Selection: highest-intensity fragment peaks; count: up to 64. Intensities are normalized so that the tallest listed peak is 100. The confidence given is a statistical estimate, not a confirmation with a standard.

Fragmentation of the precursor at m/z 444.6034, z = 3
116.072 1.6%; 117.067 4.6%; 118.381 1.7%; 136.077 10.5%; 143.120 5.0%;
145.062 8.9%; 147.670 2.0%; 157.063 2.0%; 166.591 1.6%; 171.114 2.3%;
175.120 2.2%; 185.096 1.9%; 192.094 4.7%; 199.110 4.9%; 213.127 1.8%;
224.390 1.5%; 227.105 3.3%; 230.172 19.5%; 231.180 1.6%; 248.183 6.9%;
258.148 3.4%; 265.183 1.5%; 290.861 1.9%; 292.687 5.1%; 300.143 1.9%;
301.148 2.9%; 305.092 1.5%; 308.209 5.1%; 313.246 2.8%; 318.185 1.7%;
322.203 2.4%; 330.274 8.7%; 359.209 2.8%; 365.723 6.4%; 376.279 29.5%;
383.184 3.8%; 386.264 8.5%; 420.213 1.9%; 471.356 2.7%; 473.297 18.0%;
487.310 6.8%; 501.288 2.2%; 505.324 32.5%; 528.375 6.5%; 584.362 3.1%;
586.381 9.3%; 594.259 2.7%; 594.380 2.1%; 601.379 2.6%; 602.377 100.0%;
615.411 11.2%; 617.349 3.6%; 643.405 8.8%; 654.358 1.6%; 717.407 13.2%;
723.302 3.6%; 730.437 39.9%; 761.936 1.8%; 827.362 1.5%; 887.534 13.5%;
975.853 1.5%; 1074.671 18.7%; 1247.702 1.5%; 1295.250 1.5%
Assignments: {"117.07": "a2", "143.12": "internal GL-CO", "145.06": "b2", "171.11": "internal GL", "199.11": "internal PE-CO", "227.11": "internal PE", "230.17": "whole tag", "258.15": "b3", "292.69": "y3-H2O²⁺", "308.21": "b4²⁺", "359.21": "y4²⁺", "365.72": "b5²⁺", "376.28": "y1", "471.36": "internal LK(+229.16)", "473.30": "internal K(+229.16)D", "487.31": "y2-H2O", "505.32": "y2", "528.38": "internal GLK(+229.16)", "584.36": "y3-H2O", "586.38": "internal LK(+229.16)D", "594.38": "y6²⁺", "602.38": "y3", "615.41": "b4", "643.41": "internal GLK(+229.16)D", "717.41": "y4", "730.44": "b5", "1074.67": "y5"}
Candidate sequences:
  SGLK(+229.16)DPEK(+229.16) (99%)
Modified residues: a TMT 6/10/11-plex tag on K4 and a TMT 6/10/11-plex tag on K8
Theoretical neutral mass: 1330.7862 Da
Precursor error: +1.6 ppm
Intensity explained: 76%
Bonds covered: 6 of 7
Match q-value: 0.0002
Protein match: D-beta-hydroxybutyrate dehydrogenase, mitochondrial (Bdh1, Q80XN0)
Location: 129-136

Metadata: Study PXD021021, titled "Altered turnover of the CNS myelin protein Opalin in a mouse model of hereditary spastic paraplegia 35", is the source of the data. Sample organism: Mus musculus. Recorded for this sample: material: brain myelin; mixed conditions: wild type and FA2H knockout at 6, 13 and 17 months. Proteins were cut into peptides with trypsin. The measurements were made on LTQ Orbitrap Velos. Note that fragments of known charge are reported as if singly charged.